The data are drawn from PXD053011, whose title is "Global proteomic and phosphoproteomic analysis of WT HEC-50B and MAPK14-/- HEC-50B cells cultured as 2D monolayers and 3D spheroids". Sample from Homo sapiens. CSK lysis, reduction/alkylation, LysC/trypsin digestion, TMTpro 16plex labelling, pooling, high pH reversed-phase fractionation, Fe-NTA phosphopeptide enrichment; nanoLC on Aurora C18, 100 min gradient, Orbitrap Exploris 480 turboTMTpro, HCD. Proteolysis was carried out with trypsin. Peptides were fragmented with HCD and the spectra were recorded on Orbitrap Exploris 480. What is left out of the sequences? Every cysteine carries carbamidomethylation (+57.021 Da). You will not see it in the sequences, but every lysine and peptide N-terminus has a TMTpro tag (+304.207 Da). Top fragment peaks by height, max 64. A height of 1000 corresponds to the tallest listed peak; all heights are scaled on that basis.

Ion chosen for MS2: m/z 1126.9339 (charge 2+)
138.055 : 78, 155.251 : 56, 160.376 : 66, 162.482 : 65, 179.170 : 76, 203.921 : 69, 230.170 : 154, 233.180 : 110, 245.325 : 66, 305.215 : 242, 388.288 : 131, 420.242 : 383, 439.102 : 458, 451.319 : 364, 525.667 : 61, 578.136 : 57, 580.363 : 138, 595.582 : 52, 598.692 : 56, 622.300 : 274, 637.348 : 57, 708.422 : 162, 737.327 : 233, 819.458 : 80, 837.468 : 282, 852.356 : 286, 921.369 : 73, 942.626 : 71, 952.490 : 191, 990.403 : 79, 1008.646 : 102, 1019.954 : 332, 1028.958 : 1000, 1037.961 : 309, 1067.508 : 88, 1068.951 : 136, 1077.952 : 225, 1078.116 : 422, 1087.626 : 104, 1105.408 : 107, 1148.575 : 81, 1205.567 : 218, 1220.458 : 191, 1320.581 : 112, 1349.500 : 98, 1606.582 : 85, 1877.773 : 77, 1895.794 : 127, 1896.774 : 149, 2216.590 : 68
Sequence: DSDDDS(+79.97)S(+79.97)DDEQEK (firm)
PTMs: phosphorylation on S6 and phosphorylation on S7; Elemental formula: C70[13C]14H133N17[15N]4O46P2; Calculated mass: 2251.8540 Da; Mass error: -0.3 ppm; Bonds covered: 10 of 12; Source protein: Splicing factor 3B subunit 2 (SF3B2, Q13435)
Fragment matches: 305.215: whole tag, 420.242: b1, 451.319: y1, 580.363: y2, 622.300: b3, 708.422: y3, 737.327: b4, 819.458: y4-H2O, 837.468: y4, 852.356: b5, 921.369: b6-H3PO4, 952.490: y5, 1067.508: y6, 1077.952: prec-H3PO4 2+